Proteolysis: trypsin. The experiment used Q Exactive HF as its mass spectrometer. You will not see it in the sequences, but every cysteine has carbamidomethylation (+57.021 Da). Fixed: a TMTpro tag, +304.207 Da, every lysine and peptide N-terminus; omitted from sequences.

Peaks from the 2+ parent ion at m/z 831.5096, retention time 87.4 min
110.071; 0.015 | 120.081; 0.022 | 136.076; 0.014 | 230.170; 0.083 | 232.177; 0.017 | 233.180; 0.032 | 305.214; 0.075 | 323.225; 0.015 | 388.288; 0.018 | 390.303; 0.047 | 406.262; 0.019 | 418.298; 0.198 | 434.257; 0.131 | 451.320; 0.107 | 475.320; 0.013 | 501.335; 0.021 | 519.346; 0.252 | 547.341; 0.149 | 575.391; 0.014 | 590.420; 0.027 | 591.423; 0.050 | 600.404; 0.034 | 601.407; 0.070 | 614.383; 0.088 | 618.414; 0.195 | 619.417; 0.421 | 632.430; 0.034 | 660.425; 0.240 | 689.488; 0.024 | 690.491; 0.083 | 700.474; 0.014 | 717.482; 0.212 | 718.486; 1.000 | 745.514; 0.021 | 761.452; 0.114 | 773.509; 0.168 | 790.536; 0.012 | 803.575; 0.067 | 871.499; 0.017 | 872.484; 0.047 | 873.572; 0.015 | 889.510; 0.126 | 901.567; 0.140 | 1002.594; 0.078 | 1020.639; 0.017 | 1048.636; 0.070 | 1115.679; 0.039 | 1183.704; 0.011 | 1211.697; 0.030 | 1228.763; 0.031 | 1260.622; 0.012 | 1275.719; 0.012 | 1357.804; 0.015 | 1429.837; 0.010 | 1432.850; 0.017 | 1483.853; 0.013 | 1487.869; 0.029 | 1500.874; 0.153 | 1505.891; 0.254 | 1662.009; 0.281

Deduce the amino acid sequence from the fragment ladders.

A precursor at m/z 831.5096 with charge 2+ means a neutral mass of 1661.005 Da.

The y ions, taken from the C-terminus, build up from water plus a proton (19.018):
y1 451.320: +432.302 = K(+304.21)
y2 614.383: +163.063 = Y
y3 761.452: +147.069 = F
y4 889.510: +128.058 = Q
y5 1002.594: +113.084 = L/I
y6 1115.679: +113.085 = L/I
y7 1228.763: +113.084 = L/I
MH+ - last y ion: 433.25 = E with the terminal +304.21

Beginning at a proton (1.007), read the b ions from the N-terminus:
b1 434.257: +433.250 = E with the terminal +304.21
b2 547.341: +113.084 = L/I
b3 660.425: +113.084 = L/I
b4 773.509: +113.084 = L/I
b5 901.567: +128.058 = Q
b6 1048.636: +147.069 = F
b7 1211.697: +163.061 = Y
Remainder from the last b ion to MH+ minus water: 432.30 = K(+304.21)

Spectrum assigned to ELLIQFYK (calc. 1661.005 Da). The masses do not tell L from I, so that choice is not read from the ladders.

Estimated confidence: very high
Peak identities:
451.320,y1
614.383,y2
761.452,y3
889.510,y4
1002.594,y5
1115.679,y6
1228.763,y7
434.257,b1
547.341,b2
660.425,b3
773.509,b4
901.567,b5
1048.636,b6
1211.697,b7
871.499,y4-18
872.484,y4-17
406.262,a1
519.346,a2
632.430,a3
745.514,a4
873.572,a5
1020.639,a6
1183.704,a7
1662.009,precursor
120.081,Imm-F
136.076,Imm-Y
305.214,cleaved tag